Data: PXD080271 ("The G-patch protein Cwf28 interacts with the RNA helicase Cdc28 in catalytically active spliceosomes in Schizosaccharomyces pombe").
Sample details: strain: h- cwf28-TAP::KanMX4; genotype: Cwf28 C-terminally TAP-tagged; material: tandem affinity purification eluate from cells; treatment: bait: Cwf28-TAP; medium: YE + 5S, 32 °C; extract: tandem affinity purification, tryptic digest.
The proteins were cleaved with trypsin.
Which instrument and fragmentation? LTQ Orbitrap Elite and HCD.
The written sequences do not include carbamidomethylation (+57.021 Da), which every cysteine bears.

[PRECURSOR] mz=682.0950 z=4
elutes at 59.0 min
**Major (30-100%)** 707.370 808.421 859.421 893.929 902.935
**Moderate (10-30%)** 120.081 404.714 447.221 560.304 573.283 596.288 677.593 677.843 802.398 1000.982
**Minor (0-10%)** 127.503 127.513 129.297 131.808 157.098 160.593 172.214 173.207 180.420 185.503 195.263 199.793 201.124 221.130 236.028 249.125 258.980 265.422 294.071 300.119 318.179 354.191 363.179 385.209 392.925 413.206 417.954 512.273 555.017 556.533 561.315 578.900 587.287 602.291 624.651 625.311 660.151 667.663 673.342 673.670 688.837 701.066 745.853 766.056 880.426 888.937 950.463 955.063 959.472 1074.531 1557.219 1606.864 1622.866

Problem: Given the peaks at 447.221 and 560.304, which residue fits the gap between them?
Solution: The residue mass of leucine or isoleucine (L/I) is 113.084, which matches the gap of 113.083.

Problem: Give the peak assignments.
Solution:
318.179 y(3)
447.221 y(4)
560.304 y(5)
707.370 y(6)
354.191 y(6)++
808.421 y(7)
404.714 y(7)++
300.119 b(3)
413.206 b(4)
512.273 b(5)
688.837 b(12)++
745.853 b(14)++
802.398 b(15)++
859.421 b(16)++
573.283 b(16)+++
902.935 b(17)++
602.291 b(17)+++
959.472 b(18)++
673.670 b(19)+++
893.929 b(17)-H2O++
950.463 b(18)-H2O++
1074.531 b(20)-H2O++
157.098 a(2)
385.209 a(4)
677.593 prec-H2O++++
677.843 prec-NH3++++
201.124 internal SI
221.130 internal TF-CO
249.125 internal TF
120.081 F immonium

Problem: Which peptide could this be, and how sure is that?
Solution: SPDIVQAYDHHLGGINSITFLENGK (99%)

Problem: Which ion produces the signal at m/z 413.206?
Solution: The peak at m/z 413.206 is the ion b(4), which here means the first 4 residues (SPDI), charge 1+.

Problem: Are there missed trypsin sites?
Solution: There are none.